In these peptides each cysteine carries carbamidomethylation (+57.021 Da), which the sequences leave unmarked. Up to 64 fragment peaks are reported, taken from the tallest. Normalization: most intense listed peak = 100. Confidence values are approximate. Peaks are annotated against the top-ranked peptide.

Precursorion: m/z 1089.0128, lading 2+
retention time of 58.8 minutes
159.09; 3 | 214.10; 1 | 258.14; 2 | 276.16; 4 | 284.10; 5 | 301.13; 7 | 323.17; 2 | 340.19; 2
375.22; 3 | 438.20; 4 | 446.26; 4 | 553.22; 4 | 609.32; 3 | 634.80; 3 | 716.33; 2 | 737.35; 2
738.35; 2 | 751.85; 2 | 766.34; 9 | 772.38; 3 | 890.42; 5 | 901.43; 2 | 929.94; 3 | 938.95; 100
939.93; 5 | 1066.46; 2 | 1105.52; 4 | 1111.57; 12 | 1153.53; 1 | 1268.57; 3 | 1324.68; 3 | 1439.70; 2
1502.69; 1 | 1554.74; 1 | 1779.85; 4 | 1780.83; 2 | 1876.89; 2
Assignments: y17++ at 938.95 | y9 at 1111.57 | b2 at 301.13 | y16++ at 890.42 | b2-NH3 at 284.10 | internal PPQDD at 553.22 | y16 at 1779.85 | y2 at 276.16 | y4 at 446.26 | internal PPQD at 438.20 | y12 at 1324.68 | immonium W at 159.09 | y3 at 375.22 | y5 at 609.32 | y6 at 772.38 | y17-H2O++ at 929.94 | internal PPQ at 323.17 | y2-H2O at 258.14 | internal PIE at 340.19 | internal PIEYYA at 737.35 | y13 at 1439.70 | b10 at 1066.46 | y17 at 1876.89 | y7 at 901.43 | y14 at 1554.74
Call: WNPPQDDGGVPIEYYAVEK - 99%
PTMs: none
Matched intensity: 83%
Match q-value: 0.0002
Source protein: non-specific serine/threonine protein kinase (PSYICH_LOCUS4557, A0A9P0CR31)
Precursor neutral mass: 2176.011 Da

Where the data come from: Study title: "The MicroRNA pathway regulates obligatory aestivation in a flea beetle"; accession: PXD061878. In terms of species, the sample is from Psylliodes chrysocephalus. Conditions of this sample: material: whole body, adult females (pool of 4). Digestion protease: trypsin. Data were collected with HCD fragmentation on Q Exactive.